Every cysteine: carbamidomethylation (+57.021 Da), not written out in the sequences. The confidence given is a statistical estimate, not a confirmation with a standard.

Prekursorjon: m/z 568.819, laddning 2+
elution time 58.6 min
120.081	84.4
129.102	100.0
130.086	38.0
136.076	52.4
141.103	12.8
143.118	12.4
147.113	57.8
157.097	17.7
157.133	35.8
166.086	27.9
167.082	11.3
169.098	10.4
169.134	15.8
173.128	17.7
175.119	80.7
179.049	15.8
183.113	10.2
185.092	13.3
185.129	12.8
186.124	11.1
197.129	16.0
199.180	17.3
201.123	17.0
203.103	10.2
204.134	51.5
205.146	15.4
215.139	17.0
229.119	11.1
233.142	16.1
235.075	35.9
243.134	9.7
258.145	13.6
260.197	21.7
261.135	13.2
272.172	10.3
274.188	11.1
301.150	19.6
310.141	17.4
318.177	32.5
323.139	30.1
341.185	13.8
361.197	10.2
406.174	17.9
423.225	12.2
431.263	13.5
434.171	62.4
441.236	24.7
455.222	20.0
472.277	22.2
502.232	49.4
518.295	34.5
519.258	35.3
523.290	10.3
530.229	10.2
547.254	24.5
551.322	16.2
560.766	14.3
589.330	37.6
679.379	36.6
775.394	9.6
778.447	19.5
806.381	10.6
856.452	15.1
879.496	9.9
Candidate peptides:
  GVTTVGVAYAAK | 99%
Molecular formula: C51H85N13O16
Calculated mass: 1135.6237 Da
Explained intensity: 25%
Backbone bonds with an ion: 6 of 11
Neutral mass: 1135.623 Da
Peptide ends: one end was not made by the enzyme
Order taken from the database: G1-V2, G6-V7, A8-A11
Fragment ions:
a2	129.102
y1-NH3	130.086
imm Y	136.076
y1	147.113
b2	157.097
y2-NH3	201.123
b3	258.145
b4-H2O	341.185
y5	523.290
y7	679.379
y8	778.447
y9	879.496

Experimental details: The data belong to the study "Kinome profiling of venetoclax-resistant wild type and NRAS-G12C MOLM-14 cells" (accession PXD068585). Sample origin: Homo sapiens. The sample: strain: MOLM-14; material: cells; genotype: NRAS G12C; extract: multiplexed kinase inhibitor bead enrichment. The proteins were cleaved with trypsin. Mass spectrometer Q Exactive HF, fragmentation HCD.